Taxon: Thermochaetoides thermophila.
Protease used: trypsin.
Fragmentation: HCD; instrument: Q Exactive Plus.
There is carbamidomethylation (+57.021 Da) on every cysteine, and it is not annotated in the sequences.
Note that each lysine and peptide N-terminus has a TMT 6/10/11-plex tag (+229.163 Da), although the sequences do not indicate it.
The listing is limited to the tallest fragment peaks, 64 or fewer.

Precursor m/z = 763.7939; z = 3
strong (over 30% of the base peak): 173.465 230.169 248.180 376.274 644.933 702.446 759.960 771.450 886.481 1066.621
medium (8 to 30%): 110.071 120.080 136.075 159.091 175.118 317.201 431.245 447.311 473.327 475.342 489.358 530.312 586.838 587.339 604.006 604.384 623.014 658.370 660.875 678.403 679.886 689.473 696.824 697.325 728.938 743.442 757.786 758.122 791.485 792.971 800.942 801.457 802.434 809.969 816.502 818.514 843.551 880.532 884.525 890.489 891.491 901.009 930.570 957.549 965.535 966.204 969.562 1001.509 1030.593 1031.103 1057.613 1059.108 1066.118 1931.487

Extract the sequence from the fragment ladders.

From precursor m/z 763.7939 and charge 3+, the neutral mass comes to 2288.360 Da.

Here is the y series, read from the C-terminus and starting from water plus a proton (19.018):
y1 376.274: +357.256 = K(+229.16)
y2 489.358: +113.084 = L/I
y4 689.473: +200.115 = a gap, perhaps L/I + S, or T + V
y5 818.514: +129.041 = E
MH+ - last y ion: 1470.85 = an unread stretch

b series, reading in from the N-terminus, initial value a proton (1.007):
b1 317.201: +316.194 = S with the terminal +229.16
b2 431.245: +114.044 = N
b3 530.312: +99.067 = V
b4 658.370: +128.058 = Q
b5 771.450: +113.080 = L/I
b6 886.481: +115.031 = maybe D
b7 1001.509: +115.028 = D

The complement of y 818.514 lies 470.35 from b 1001.509: a gap, perhaps K(+229.16) + L/I

These singly charged ions give only part of the sequence: SNVQL(115.031 Da)D(470.35 Da)E(200.115 Da)LK. L = Leu or Ile.

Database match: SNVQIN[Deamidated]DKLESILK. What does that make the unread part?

The gap of 115.031 is N[Deamidated], calculated 115.027.
The gap of 470.35 is K[TMT6plex]L, calculated 470.342.
The gap of 200.115 is SI, calculated 200.116.
Its calculated mass is 2288.356 Da, and the precursor gives 2288.360.

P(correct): 99%
Explained peaks: y1+ 376.274; y2+ 489.358; y4+ 689.473; y5+ 818.514; y7++ 644.933; y8++ 702.446; y9++ 759.960; y10++ 816.502; y11++ 880.532; b1+ 317.201; b2+ 431.245; b3+ 530.312; b4+ 658.370; b5+ 771.450; b6+ 886.481; b7+ 1001.509; b8++ 679.886; b10++ 800.942; b12++ 901.009; b13++ 957.549; precursor-H2O+++ 757.786; precursor-NH3+++ 758.122; whole tag 230.169